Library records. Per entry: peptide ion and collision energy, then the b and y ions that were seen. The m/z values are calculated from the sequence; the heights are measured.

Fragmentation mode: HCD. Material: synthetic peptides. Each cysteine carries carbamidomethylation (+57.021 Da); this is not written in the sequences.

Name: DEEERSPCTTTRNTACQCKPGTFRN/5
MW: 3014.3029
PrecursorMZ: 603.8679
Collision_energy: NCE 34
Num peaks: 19
133.061 196 y1
245.077 309 b2
346.180 148 y6++
374.119 21 b3
410.227 27 y7++
436.230 22 y3
490.243 33 y8++
526.227 14 b13+++
537.278 29 y4
594.299 133 y5
604.286 609 y15+++
634.287 68 y10++
637.969 52 y16+++
671.651 114 y17+++
691.352 999 y6
724.995 23 y18+++
819.447 36 y7
954.894 23 b16++
979.478 23 y8

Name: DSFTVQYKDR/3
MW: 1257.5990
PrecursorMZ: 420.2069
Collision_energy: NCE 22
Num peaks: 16
175.119 36 y1
203.066 156 b2
290.146 14 y2
291.156 8 y4++
350.135 5 b3
355.185 60 y5++
404.719 207 y6++
418.241 25 y3
451.182 7 b4
455.243 755 y7++
528.777 999 y8++
572.293 86 y9++
581.304 66 y4
709.363 83 y5
808.431 32 y6
909.479 8 y7

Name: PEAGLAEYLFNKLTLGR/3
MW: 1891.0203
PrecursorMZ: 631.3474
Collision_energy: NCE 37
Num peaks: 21
175.119 383 y1
227.103 953 b2
232.140 213 y2
298.140 440 b3
355.161 166 b4
401.251 130 y7++
446.272 939 y4
468.245 250 b5
539.282 129 b6
559.356 781 y5
612.859 141 y10++
668.325 450 b7
687.451 487 y6
712.898 205 y12++
797.951 199 y14++
801.494 834 y7
948.562 999 y8
1061.647 602 y9
1224.710 428 y10
1353.753 458 y11
1424.790 229 y12

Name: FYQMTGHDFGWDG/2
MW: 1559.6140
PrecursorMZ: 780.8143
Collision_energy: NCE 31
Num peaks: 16
191.066 999 y2
311.139 962 b2
377.146 168 y3
439.198 939 b3
581.235 169 y5
833.321 345 y7
865.366 144 b7
890.343 530 y8
980.393 519 b8
991.390 506 y9
1122.431 765 y10
1127.462 313 b9
1184.483 898 b10
1250.490 123 y11
1370.562 165 b11
1413.553 102 y12

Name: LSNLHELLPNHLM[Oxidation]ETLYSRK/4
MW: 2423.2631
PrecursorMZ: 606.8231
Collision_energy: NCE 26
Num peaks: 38
147.113 86 y1
201.123 156 b2
277.158 89 y4++
315.166 54 b3
384.224 31 y6++
404.222 41 b7++
460.764 73 b8++
502.257 208 y12+++
510.270 31 b13+++
522.263 41 y8++
539.952 69 y13+++
553.309 351 y4
565.309 74 b5
566.311 25 b10++
586.966 54 b15+++
634.841 51 b11++
647.335 101 y10++
666.347 224 y16+++
694.352 110 b6
704.042 85 y17+++
704.356 158 y11++
742.056 305 y18+++
752.882 724 y12++
760.060 35 b19+++
764.901 41 b13++
767.441 30 y6
771.067 999 y19+++
807.436 276 b7
809.424 127 y13++
829.422 76 b14++
865.967 69 y14++
879.946 96 b15++
896.484 32 y7
920.520 103 b8
930.488 60 y15++
936.488 50 b16++
999.017 36 y16++
1043.519 25 y8

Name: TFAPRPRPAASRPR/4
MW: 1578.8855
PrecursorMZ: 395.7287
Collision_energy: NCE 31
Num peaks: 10
175.119 246 y1
249.123 237 b2
272.172 179 y2
329.193 82 y6++
336.533 82 y9+++
377.720 204 y7++
420.918 395 y11+++
444.597 999 y12+++
469.265 147 b13+++
493.620 548 y13+++

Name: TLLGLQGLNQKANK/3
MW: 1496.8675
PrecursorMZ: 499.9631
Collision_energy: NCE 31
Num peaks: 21
131.081 173 y2++
147.113 301 y1
215.139 866 b2
261.156 169 y2
328.223 48 b3
332.193 119 y3
351.698 24 y6++
385.245 246 b4
408.240 33 y7++
436.751 86 y8++
460.288 90 y4
498.329 23 b5
557.322 198 y10++
585.833 750 y11++
588.346 31 y5
642.375 999 y12++
698.917 29 y13++
702.389 191 y6
815.473 81 y7
872.495 356 y8
1000.553 63 y9

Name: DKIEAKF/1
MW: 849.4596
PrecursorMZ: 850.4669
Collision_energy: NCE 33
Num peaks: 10
244.129 859 b2
294.181 488 y2
357.213 679 b3
365.218 421 y3
486.256 870 b4
494.261 506 y4
557.293 999 b5
607.345 242 y5
685.388 688 b6
735.440 184 y6

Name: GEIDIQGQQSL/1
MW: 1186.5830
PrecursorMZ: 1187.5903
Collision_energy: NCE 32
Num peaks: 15
132.102 44 y1
187.071 407 b2
219.134 74 y2
300.155 248 b3
347.193 110 y3
415.182 999 b4
475.251 24 y4
528.266 367 b5
532.273 38 y5
656.325 129 b6
660.331 90 y6
713.346 93 b7
773.415 23 y7
841.405 69 b8
969.464 33 b9

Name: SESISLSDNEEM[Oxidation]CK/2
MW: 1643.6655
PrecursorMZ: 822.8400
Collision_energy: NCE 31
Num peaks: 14
147.113 51 y1
217.082 605 b2
304.114 643 b3
307.143 175 y2
417.198 50 b4
454.179 191 y3
583.221 199 y4
712.264 108 y5
826.307 266 y6
941.334 266 y7
1028.366 949 y8
1141.450 349 y9
1228.482 999 y10
1428.598 123 y12

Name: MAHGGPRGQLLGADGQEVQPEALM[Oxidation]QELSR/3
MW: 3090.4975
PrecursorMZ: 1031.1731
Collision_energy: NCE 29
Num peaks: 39
175.119 68 y1
262.151 63 y2
340.144 156 b3
375.235 74 y3
397.165 51 b4
446.714 34 b9++
503.256 54 b10++
504.278 56 y4
559.798 41 b11++
588.309 81 b12++
595.298 281 y10++
623.827 77 b13++
632.336 62 y5
681.341 233 b14++
709.852 89 b15++
773.881 356 b16++
779.372 119 y6
838.402 894 b17++
887.936 518 b18++
892.456 133 y7
951.966 645 b19++
963.493 130 y8
1005.505 112 b10
1092.535 50 y9
1100.532 33 b22++
1100.549 33 y20++
1118.589 174 b11
1175.610 45 b12
1189.588 999 y10
1246.647 78 b13
1317.647 277 y11
1319.666 58 y24++
1361.674 131 b14
1376.688 37 y26++
1416.715 104 y12
1418.696 80 b15
1546.754 53 b16
1774.865 29 b18
1902.924 33 b19